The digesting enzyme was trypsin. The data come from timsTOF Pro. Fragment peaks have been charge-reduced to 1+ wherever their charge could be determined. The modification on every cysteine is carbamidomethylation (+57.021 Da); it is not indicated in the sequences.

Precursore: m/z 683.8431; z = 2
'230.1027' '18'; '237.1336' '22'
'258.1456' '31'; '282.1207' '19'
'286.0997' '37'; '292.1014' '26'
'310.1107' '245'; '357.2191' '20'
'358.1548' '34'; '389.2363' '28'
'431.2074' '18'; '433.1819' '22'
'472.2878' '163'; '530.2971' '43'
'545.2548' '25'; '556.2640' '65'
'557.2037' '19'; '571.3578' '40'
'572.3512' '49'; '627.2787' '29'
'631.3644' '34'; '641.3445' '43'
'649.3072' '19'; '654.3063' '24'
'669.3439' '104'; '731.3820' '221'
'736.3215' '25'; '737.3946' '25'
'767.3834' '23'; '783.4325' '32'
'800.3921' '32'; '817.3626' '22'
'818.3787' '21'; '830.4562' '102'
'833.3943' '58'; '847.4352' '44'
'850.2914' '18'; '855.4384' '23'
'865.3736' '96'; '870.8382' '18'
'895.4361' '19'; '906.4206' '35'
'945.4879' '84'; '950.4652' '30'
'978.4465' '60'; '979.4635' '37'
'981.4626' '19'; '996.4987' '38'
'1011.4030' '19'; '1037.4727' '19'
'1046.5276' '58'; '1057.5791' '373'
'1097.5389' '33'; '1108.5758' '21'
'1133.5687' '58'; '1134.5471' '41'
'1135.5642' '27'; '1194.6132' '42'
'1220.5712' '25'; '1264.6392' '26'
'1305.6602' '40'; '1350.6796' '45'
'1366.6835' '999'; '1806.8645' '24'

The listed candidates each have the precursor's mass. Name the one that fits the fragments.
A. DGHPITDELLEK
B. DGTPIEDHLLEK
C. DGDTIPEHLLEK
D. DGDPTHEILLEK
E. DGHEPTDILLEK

A, that is, DGHPITDELLEK.

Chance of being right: 99%
Explained peaks: y2-H2O = 258.1456, a3 = 282.1207, b3-H2O = 292.1014, b3 = 310.1107, y3 = 389.2363, b8^2+ = 433.1819, y5 = 631.3644, int. PITDEL = 669.3439, b7 = 736.3215, y7 = 847.4352, b8 = 865.3736, b9 = 978.4465, y9 = 1057.5791, y10 = 1194.6132, b11 = 1220.5712, p = 1366.6835